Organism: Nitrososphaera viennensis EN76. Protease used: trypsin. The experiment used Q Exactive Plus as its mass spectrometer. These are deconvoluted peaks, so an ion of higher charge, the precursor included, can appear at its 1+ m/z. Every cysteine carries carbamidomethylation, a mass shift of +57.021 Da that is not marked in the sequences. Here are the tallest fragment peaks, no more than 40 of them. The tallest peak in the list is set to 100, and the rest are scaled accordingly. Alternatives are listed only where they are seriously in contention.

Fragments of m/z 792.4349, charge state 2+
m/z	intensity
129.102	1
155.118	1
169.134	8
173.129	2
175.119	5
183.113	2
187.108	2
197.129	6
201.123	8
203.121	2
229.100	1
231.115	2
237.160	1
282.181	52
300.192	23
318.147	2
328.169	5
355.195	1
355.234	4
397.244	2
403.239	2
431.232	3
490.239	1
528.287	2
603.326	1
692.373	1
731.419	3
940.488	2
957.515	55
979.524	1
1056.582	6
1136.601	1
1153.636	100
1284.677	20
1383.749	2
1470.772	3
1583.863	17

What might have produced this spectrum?
LSVMPVPEKLWER
Confidence: near certain
Other contenders: -

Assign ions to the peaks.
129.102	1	n/a
155.118	1	n/a
169.134	8	int PV-CO
173.129	2	a2
175.119	5	y1
183.113	2	b2-H2O
187.108	2	int SV
197.129	6	int PV
201.123	8	b2
203.121	2	int VM-CO
229.100	1	int MP
231.115	2	int VM
237.160	1	n/a
282.181	52	b3-H2O
300.192	23	b3
318.147	2	int SVM
328.169	5	int VMP
355.195	1	int PEK
355.234	4	n/a
397.244	2	n/a
403.239	2	a4
431.232	3	b4
490.239	1	y3
528.287	2	b5
603.326	1	y4
692.373	1	y11++
731.419	3	y5
940.488	2	y7-NH3
957.515	55	y7
979.524	1	n/a
1056.582	6	y8
1136.601	1	y9-NH3
1153.636	100	y9
1284.677	20	y10
1383.749	2	y11
1470.772	3	y12
1583.863	17	precursor